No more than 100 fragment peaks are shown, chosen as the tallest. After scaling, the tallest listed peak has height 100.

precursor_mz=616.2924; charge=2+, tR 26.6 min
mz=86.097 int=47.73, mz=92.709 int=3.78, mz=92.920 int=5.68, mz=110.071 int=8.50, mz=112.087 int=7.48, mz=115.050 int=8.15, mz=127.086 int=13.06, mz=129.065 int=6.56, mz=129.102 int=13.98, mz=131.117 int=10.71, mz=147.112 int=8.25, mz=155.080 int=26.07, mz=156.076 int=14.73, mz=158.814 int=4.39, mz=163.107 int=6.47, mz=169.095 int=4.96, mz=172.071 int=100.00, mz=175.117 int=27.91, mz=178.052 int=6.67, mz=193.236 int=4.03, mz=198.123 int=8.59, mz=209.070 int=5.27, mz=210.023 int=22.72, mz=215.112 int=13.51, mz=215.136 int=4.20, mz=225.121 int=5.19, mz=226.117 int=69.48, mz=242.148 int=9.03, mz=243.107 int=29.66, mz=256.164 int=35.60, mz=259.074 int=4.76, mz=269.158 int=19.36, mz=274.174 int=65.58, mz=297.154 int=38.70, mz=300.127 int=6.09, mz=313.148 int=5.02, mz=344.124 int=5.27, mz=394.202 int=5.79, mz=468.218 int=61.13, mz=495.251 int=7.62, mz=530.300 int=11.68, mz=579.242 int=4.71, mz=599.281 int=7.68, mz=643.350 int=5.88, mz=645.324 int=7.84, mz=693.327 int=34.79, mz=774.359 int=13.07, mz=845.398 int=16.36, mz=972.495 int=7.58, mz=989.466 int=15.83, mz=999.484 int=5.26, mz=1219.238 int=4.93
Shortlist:
- (carb)-AGAPGAAPQPAGSH, 85%
- anything else, 15%
Modified residues: carbamylation on the N-terminus; Elemental formula: C51H78N18O18; Calculated monoisotopic mass: 1230.5741 Da; Intensity explained: 46%; Bond coverage: 8 of 13; Protein match: Cytochrome ubiquinol oxidase subunit I (NITMOv2_3643, A0A0K2GGF2); Order taken from the database: P4-A6, P8-A11
Fragment matches: [(156.076, "y1"), (300.127, "y3"), (693.327, "y7"), (115.050, "b1"), (172.071, "b2"), (243.107, "b3"), (468.218, "b6"), (989.466, "b12"), (215.112, "a3"), (226.117, "internal GAP"), (297.154, "internal APQ"), (313.148, "internal PAGS"), (110.071, "imm(H)")]

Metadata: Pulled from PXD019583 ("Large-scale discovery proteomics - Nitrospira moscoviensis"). The sample material stems from Nitrospira moscoviensis. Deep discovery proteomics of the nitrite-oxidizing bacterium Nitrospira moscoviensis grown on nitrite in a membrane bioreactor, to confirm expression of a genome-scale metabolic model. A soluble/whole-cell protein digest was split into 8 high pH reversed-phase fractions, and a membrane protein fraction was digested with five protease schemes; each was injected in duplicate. Sample details: run type: fraction series; strain: M-1; genome: NZ_CP011801.1; material: cells; medium: NOB mineral salts medium with nitrite; setting: membrane bioreactor, steady state; extract: soluble protein fraction, high pH reversed-phase fractionated; fraction: high pH fraction 2. Protease for the digest: trypsin. Measured on Q Exactive.